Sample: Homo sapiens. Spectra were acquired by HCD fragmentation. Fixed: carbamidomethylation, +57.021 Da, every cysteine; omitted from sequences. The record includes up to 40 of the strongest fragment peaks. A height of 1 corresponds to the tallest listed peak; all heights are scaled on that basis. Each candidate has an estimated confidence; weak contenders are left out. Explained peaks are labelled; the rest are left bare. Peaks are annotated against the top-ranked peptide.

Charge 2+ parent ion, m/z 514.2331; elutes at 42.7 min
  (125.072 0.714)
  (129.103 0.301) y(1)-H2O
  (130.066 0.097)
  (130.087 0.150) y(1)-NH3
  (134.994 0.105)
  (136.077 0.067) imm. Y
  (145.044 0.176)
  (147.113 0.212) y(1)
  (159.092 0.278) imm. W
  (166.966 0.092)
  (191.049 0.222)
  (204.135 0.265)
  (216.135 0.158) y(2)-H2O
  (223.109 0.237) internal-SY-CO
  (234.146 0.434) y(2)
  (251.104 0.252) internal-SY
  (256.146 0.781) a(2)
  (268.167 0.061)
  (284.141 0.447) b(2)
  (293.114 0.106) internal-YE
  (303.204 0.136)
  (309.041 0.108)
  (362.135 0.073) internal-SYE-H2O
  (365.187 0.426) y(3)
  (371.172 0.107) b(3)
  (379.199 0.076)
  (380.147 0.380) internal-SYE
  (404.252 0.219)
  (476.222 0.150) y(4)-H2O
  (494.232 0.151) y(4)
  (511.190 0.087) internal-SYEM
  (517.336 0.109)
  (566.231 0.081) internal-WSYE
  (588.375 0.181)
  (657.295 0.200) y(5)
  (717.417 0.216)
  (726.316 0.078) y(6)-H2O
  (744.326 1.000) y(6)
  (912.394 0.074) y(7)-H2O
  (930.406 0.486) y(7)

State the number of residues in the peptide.
The peptide is 8 residues long.

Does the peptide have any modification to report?
No reportable modification.

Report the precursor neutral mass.
The value is 1026.452 Da, the product of (m/z − 1.00728) and 2.

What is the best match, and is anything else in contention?
PWSYEMSK (99%)

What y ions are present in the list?
y1, y2, y3, y4, y5, y6 and y7.